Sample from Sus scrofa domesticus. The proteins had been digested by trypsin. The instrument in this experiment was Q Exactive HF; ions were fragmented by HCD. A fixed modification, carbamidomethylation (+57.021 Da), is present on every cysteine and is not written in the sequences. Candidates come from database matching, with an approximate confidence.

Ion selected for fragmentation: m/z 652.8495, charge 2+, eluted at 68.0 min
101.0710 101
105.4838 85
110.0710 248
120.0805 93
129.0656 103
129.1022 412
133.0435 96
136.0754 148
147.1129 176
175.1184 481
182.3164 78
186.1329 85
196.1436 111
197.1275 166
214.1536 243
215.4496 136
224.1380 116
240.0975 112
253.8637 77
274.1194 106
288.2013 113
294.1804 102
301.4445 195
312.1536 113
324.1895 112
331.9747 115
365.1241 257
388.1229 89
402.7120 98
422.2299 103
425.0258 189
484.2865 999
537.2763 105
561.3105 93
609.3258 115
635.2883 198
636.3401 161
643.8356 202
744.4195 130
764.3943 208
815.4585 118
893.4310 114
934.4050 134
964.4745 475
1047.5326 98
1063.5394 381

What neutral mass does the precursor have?
1303.684 Da, which is the difference m/z − 1.00728 multiplied by 2.

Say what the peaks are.
| m/z | ion |
|---|---|
| 175.1184 | y1 +R |
| 537.2763 | y4 +AYQ |
| 636.3401 | y5 +V |
| 764.3943 | y6 +Q |
| 893.4310 | y7 +E |
| 964.4745 | y8 +A |
| 1063.5394 | y9 +V |
| 224.1380 | b2-H2O |
| 324.1895 | b3-NH3 |
| 101.0710 | a1 |
| 214.1536 | a2 |
| 643.8356 | precursor-H2O^2+ |
| 136.0754 | imm. Y |

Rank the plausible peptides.
QLVAEQVAYQR
How sure: high, 99%
Also possible: none close